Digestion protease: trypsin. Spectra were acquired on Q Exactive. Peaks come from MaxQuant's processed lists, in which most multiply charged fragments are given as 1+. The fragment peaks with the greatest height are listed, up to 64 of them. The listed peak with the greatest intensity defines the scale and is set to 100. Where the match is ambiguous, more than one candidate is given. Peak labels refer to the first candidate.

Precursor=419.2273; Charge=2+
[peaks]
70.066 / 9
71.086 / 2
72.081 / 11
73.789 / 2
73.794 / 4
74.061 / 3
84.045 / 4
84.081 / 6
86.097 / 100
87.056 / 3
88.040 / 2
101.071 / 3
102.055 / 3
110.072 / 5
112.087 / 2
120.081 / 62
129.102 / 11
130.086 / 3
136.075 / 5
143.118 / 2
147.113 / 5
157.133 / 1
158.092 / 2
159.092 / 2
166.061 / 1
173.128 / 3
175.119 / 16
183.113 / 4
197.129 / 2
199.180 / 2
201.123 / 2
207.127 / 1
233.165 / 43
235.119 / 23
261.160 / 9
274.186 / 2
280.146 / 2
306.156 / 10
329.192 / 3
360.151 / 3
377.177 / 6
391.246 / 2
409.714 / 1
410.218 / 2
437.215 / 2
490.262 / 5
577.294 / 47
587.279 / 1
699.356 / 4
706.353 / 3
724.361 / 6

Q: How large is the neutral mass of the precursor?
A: Result 836.440 Da; calc: (m/z − 1.00728) × 2.

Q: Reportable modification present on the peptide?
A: None.

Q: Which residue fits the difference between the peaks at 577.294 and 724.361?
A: The spacing comes out at 147.067. That corresponds to phenylalanine (F), residue mass 147.068.

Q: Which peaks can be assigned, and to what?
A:
175.119: y1
377.177: y3
490.262: y4
577.294: y5
724.361: y6
261.160: b2
158.092: y1-NH3
360.151: y3-NH3
280.146: y5-H2O^2
706.353: y6-H2O
233.165: a2
410.218: parent-H2O^2
173.128: internal SL-CO
183.113: internal SL-H2O
201.123: internal SL
86.097: L/I immonium
88.040: D immonium
112.087: R-NH3 immonium
120.081: F immonium

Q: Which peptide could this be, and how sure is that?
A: LFSLSDR
Match confidence: 0.99

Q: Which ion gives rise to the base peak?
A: The peak at m/z 86.097 is L/I immonium: the immonium ion of leucine or isoleucine.

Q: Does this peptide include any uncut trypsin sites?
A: No, none.